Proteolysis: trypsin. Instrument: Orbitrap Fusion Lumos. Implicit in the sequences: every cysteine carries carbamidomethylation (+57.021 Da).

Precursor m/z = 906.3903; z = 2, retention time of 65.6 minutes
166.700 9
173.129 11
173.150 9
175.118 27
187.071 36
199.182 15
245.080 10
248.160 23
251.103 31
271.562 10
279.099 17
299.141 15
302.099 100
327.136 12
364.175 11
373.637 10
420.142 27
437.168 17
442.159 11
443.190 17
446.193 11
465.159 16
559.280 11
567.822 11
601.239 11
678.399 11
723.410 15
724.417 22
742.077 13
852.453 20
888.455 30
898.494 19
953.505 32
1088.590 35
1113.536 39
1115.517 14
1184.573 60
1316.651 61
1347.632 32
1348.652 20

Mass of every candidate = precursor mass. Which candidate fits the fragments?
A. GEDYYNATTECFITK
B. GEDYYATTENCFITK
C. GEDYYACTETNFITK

Selected: C, GEDYYACTETNFITK. Matched b and y ions stand at 6 for A, 7 for B and 10 for C.

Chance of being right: 99%
Labelled peaks:
- 187.07: b2
- 245.08: int(ED)
- 248.16: y2
- 251.10: int(DY-CO)
- 279.10: int(DY)
- 299.14: int(YY-CO)
- 302.10: b3
- 327.14: int(YY)
- 437.17: a4
- 446.19: int(TETN)
- 465.16: b4
- 723.41: y6
- 852.45: y7
- 953.51: y8
- 1113.54: y9
- 1184.57: y10
- 1347.63: y11